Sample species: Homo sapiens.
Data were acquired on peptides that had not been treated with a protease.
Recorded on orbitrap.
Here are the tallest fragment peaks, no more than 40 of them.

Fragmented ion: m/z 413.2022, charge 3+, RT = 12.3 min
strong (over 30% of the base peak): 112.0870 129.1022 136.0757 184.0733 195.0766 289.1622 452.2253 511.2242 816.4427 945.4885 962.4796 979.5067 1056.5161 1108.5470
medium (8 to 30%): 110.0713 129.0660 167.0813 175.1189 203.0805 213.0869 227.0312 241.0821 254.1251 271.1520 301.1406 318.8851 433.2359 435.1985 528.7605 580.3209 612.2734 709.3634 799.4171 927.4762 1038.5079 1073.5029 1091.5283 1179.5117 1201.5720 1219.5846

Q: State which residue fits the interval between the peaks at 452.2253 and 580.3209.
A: The match is lysine (K): gap 128.0956, residue mass 128.0950.

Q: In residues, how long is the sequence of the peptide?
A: Residues: 9.

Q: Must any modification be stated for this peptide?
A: No modification to report.

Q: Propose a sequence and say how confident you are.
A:
1) EENREKNRY (high, 99%)

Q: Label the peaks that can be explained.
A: 112.09: imm R-NH3, 136.08: imm Y, 241.08: b2-H2O, 271.15: int NR, 433.24: y6^2+, 435.20: y3-NH3, 452.23: y3, 511.22: b4-H2O, 528.76: b8^2+, 580.32: y4, 709.36: y5, 962.48: y7-NH3, 979.51: y7, 1038.51: b8-H2O, 1056.52: b8, 1091.53: y8-NH3, 1108.55: y8

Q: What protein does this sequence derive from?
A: Receptor-type tyrosine-protein phosphatase epsilon (PTPRE, P23469), residues 157 to 165.

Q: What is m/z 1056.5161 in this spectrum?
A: Peak m/z 1056.5161 -> b8: the first 8 residues (EENREKNR), charge 1+.

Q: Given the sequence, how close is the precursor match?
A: Theoretical m/z 413.2022; mass error 0.0 ppm.

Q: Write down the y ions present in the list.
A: y3, y4, y5, y6, y7 and y8.